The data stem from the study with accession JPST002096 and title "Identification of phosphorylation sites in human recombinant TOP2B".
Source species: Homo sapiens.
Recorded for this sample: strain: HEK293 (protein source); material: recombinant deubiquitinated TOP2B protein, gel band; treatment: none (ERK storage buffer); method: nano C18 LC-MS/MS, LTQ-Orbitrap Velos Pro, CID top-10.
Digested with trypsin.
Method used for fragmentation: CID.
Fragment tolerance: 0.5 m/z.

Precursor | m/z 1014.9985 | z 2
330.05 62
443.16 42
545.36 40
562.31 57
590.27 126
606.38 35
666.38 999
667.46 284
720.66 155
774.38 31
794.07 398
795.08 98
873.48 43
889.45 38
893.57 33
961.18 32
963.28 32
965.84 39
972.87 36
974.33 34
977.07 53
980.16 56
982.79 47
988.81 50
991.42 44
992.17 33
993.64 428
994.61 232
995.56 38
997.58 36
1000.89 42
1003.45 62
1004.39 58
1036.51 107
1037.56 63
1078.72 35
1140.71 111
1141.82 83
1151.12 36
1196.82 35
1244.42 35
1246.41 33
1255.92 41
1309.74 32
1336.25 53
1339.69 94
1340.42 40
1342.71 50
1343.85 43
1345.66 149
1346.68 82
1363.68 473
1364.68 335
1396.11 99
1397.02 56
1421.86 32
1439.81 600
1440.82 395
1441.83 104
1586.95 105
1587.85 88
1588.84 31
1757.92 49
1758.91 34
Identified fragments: 666.38 -> y6, 993.64 -> y9, 1140.71 -> y10, 1342.71 -> y12, 1439.81 -> y13, 720.66 -> y13++, 1586.95 -> y14, 794.07 -> y14++, 330.05 -> b3, 443.16 -> b4, 590.27 -> b5, 774.38 -> b7, 889.45 -> b8, 1036.51 -> b9, 1363.68 -> b12, 1757.92 -> b16, 1421.86 -> y13-H2O, 1345.66 -> b12-H2O, 562.31 -> a5, 667.46 -> y6 isotope, 994.61 -> y9 isotope, 1037.56 -> b9 isotope, 1141.82 -> y10 isotope, 1343.85 -> y12 isotope, 1346.68 -> b12-H2O isotope, 1364.68 -> b12 isotope, 1440.82 -> y13 isotope, 1587.85 -> y14 isotope, 1758.91 -> b16 isotope
Peptide matches:
#1 DVDIFPSDFPTEPPSLPR: 0.99
Chemical formula: C93H137N21O30
Error: -0.8 ppm
Share of listed intensity explained: 77%
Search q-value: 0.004
Protein: DNA topoisomerase 2-beta (TOP2B, Q02880)
Residues: 1582-1599
Observed mass: 2027.982 Da
Cleavage: one end was not made by the enzyme